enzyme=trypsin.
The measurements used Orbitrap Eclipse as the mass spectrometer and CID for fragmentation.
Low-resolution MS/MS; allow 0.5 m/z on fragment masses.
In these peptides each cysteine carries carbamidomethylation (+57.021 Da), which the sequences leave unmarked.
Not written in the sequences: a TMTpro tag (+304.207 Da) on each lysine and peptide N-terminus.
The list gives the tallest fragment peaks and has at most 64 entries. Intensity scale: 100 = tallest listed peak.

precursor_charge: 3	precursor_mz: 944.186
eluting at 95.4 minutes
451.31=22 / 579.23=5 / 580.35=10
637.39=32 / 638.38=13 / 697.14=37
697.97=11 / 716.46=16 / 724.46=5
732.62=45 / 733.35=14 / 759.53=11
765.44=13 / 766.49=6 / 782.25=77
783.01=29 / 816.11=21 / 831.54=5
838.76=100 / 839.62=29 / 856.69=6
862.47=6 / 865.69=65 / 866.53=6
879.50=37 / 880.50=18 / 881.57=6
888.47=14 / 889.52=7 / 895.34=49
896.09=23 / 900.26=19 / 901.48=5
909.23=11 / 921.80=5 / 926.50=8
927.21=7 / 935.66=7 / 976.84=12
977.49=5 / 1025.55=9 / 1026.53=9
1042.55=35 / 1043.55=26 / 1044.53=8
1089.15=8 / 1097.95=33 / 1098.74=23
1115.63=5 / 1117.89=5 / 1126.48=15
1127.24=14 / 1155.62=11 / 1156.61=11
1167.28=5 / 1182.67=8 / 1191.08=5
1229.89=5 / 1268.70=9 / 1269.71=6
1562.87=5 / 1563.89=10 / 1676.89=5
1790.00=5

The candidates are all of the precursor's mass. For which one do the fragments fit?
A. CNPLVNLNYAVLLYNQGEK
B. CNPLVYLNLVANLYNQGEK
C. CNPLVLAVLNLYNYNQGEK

It's A: CNPLVNLNYAVLLYNQGEK.

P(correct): 99%
Peak identities:
mz,ion
451.31,y1
580.35,y2
637.39,y3
765.44,y4
879.50,y5
1042.55,y6
1155.62,y7
1268.70,y8
579.23,b2
888.47,b5
1115.63,b7
697.14,b9++
732.62,b10++
1562.87,b11
782.25,b11++
838.76,b12++
895.34,b13++
976.84,b14++
1097.95,b16++
1191.08,b18++
862.47,y5-NH3
1025.55,y6-NH3
1126.48,b17++ or y17++
638.38,y3 iso1
766.49,y4 iso1
880.50,y5 iso1
889.52,b5 iso1
1043.55,y6 iso1
1269.71,y8 iso1